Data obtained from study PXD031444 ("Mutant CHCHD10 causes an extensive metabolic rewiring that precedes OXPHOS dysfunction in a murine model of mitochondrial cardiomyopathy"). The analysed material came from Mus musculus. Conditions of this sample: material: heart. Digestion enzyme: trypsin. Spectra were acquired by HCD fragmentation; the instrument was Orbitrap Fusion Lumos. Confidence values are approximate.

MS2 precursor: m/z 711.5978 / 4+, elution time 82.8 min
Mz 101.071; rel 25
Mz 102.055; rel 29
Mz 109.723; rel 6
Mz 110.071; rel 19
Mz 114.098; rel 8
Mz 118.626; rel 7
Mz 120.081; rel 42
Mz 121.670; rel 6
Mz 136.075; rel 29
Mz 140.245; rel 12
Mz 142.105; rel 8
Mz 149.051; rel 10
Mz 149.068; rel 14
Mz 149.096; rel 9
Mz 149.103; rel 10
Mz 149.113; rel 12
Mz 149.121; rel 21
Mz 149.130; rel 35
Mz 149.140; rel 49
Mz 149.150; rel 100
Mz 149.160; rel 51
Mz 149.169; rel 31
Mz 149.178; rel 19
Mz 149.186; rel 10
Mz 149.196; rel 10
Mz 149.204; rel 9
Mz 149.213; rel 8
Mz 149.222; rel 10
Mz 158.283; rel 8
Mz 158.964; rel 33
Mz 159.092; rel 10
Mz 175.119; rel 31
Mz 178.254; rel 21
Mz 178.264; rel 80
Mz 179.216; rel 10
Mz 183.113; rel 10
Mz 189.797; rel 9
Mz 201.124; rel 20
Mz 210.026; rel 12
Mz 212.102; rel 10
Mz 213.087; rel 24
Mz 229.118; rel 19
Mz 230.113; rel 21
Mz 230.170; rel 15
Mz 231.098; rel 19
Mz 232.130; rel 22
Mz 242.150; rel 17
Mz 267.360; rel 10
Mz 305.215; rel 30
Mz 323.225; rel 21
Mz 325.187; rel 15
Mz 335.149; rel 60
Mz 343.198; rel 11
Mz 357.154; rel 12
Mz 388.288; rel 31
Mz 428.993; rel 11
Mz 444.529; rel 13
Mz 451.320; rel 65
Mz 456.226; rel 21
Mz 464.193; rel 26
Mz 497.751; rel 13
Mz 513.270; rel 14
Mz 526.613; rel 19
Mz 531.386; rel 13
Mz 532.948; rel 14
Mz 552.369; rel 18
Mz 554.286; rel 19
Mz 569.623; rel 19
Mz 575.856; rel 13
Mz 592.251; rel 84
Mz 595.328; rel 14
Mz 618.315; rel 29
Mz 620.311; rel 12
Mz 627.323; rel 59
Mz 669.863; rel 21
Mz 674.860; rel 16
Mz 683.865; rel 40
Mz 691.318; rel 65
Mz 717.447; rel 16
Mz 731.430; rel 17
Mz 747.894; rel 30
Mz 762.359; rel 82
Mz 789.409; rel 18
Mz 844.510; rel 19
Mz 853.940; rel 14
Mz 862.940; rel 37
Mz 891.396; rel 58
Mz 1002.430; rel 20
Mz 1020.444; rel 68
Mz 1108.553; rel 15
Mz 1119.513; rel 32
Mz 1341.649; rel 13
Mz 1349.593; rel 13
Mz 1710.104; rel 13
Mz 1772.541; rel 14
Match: [TMTpro]-KM[Oxidation]ESDLTQLQTEVEEAVQEC[Carbamidomethyl]R
Assignment confidence: probable, 85%
Lower-ranked matches: K[TMTpro]M[Oxidation]ESDLTQLQTEVEEAVQEC[Carbamidomethyl]R - unlikely, 15%
The fragments leave the site open.
Modifications: a TMTpro tag on the N-terminus, oxidation on M2 and carbamidomethylation on C20
Formula: C110[13C]7H196N30[15N]2O45S2
Calculated monoisotopic mass: 2842.3649 Da
Mass error: -1.0 ppm
Protein: Myosin-6 (Myh6, Q02566)
Residues the ladder does not order: K1-D5, L6-Q8, T11-E12
Ion assignments (first sequence): 592.251 y4 | 762.359 y6 | 1020.444 y8 | 691.318 y5 | 335.149 y2 | 627.323 b8++ | 891.396 y7 | 683.865 b9++ | 862.940 b12++ | 1119.513 y9 | 175.119 y1 | 747.894 b10++ | 305.215 whole tag | 618.315 b8-H2O++ | 102.055 immonium E | 464.193 y3 | 101.071 immonium Q | 456.226 b5++ | 1002.430 y8-H2O | 554.286 b7-H2O++ | 789.409 b11-H2O++ | 674.860 b9-H2O++ | 1108.553 b7-NH3 | 325.187 internal LTQ-H2O | 853.940 b12-H2O++ | 1349.593 y11 | 343.198 internal LTQ